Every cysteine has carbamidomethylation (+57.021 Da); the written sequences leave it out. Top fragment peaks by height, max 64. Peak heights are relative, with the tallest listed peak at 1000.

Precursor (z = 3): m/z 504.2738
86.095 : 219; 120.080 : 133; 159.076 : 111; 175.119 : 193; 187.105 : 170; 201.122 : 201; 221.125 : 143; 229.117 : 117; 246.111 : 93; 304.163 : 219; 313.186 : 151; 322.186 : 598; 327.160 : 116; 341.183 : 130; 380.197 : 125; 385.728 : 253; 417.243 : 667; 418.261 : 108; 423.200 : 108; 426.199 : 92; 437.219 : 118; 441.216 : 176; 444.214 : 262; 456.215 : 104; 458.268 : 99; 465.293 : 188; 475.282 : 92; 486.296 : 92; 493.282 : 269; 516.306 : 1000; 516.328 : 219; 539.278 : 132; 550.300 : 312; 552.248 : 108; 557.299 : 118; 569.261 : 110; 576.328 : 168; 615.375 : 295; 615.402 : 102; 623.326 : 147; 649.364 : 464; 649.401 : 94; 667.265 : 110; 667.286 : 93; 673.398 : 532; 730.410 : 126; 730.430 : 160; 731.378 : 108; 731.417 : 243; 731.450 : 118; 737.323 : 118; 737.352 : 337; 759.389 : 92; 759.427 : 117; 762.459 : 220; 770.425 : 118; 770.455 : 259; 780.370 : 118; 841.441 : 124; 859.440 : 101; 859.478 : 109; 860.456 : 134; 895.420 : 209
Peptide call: TGGLDLPSPPTGASLK - firm
Modifications: none | Theoretical neutral mass: 1509.8039 Da | Intensity explained: 22% | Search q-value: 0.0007 | Taxon: Homo sapiens | Precursor neutral mass: 1509.800 Da | Order taken from the database: T1-G2, G3-D5, P7-S8, A13-K16
Assigned peaks: 86.095 = imm L/I | 159.076 = b(2) | 201.122 = y(4)-NH3 2+ | 385.728 = y(8) 2+ | 418.261 = y(4) | 426.199 = b(5)-H2O | 444.214 = b(5) | 458.268 = y(5)-NH3 | 475.282 = y(5) | 539.278 = b(6)-H2O | 557.299 = b(6) | 576.328 = y(6) | 673.398 = y(7) | 770.455 = y(8)

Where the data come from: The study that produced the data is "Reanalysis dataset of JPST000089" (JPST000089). The sample was taken from Homo sapiens. Fibroblast protein digest analysed without prefractionation on a 2 m monolithic silica C18 capillary column, TripleTOF 5600; searched with ProteinPilot, X!Tandem and Comet against UniProt/Swiss-Prot human, 1% FDR by target-decoy. Sample conditions: strain: TIG-120; material: dermal fibroblast cells. Proteolysis: trypsin. Mass spectrometer: TripleTOF 5600.